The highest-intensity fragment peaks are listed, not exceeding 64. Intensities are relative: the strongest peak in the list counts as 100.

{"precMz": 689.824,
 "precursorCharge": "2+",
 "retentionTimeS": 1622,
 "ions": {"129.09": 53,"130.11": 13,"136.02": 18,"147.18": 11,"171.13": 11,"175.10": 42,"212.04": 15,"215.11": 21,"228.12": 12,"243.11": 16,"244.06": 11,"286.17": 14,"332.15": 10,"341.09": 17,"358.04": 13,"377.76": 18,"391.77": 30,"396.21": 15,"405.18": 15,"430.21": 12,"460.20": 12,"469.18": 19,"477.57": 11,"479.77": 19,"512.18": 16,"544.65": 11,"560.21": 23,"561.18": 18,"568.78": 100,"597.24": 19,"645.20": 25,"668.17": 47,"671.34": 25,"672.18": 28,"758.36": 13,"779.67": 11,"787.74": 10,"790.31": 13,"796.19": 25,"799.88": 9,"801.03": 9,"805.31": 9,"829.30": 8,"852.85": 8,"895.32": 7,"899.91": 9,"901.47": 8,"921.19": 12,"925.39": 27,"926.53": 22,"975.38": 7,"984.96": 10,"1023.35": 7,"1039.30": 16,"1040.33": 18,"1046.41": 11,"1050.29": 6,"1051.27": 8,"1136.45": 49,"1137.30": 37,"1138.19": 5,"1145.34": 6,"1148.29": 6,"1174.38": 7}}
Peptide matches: {"LEPNEQAQMYR": "99%"}
Modified residues: none | Chemical formula: C58H91N17O20S | Calculated monoisotopic mass: 1377.6347 Da | Explained intensity: 39% | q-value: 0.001 | Order taken from the database: L1-E2, M9-Y10
Annotated peaks: imm(Y) 136.02, y1 175.10, a2 215.11, b2 243.11, y3 469.18, y9++ 568.78, y4 597.24, y5 668.17, y6 796.19, y7 925.39, b9-H2O 1023.35, y8 1039.30, y9 1136.45, y9 13C 1137.30

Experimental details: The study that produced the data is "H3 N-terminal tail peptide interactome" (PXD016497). Origin (species): Xenopus laevis. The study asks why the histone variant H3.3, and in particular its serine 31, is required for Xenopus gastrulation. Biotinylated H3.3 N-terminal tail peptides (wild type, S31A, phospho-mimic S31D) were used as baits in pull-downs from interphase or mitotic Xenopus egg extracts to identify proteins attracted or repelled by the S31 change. For digestion, trypsin was used. The peptide ions were fragmented by HCD; the mass spectrometer was Orbitrap Fusion. Low-resolution MS/MS; allow 0.5 m/z on fragment masses.